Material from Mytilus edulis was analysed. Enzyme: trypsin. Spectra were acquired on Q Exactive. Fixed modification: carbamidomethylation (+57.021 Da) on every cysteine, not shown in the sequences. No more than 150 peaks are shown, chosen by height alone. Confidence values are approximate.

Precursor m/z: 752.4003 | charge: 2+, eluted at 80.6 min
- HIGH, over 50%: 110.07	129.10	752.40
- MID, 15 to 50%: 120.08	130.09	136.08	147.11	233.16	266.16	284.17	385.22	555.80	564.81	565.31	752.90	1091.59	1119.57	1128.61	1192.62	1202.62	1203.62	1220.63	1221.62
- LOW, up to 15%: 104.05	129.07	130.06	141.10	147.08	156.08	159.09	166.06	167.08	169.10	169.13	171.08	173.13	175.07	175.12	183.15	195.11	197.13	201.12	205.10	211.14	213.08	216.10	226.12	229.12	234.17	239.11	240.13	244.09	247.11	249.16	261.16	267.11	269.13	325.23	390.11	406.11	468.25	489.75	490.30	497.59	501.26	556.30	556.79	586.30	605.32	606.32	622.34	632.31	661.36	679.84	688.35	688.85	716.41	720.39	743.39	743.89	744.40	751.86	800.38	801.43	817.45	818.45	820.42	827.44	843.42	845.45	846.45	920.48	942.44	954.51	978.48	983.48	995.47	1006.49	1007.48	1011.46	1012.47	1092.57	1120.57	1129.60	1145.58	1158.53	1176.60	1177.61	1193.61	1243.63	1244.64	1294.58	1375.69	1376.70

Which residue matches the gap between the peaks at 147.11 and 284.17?
Gap: 137.06 | Match: histidine (H) | Residue mass: 137.06

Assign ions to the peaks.
110.07	H immonium
120.08	F immonium
129.10	y1-H2O
130.09	y1-NH3
136.08	Y immonium
147.11	y1
169.13	int(PV-CO)
197.13	int(PV)
201.12	int(ID-CO)
213.08	int(DP)
229.12	int(ID)
233.16	a2
234.17	a2 isotope
239.11	int(TH)
261.16	b2
266.16	y2-H2O
284.17	y2
385.22	y3
468.25	int(DPVR)
555.80	y9-H2O²⁺
556.30	y9-NH3²⁺
564.81	y9²⁺
565.31	y9²⁺ isotope
661.36	y5
743.39	precursor-H2O²⁺
743.89	precursor-NH3²⁺
744.40	int(PVRDYI)
752.40	precursor²⁺
752.90	precursor²⁺ isotope
843.42	b7
1006.49	b8
1119.57	b9
1120.57	b9 isotope
1128.61	y9
1129.60	y9 isotope
1192.62	a10
1202.62	b10-H2O
1203.62	b10-H2O isotope
1220.63	b10
1243.63	y10
1244.64	y10 isotope

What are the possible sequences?
* FIDPVRDYITHK, 0.99

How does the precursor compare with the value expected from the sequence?
The m/z calculates to 752.4014, so the error is -1.4 ppm.

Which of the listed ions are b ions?
b2, b7, b8, b9 and b10.

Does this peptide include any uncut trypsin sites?
1, located after R6.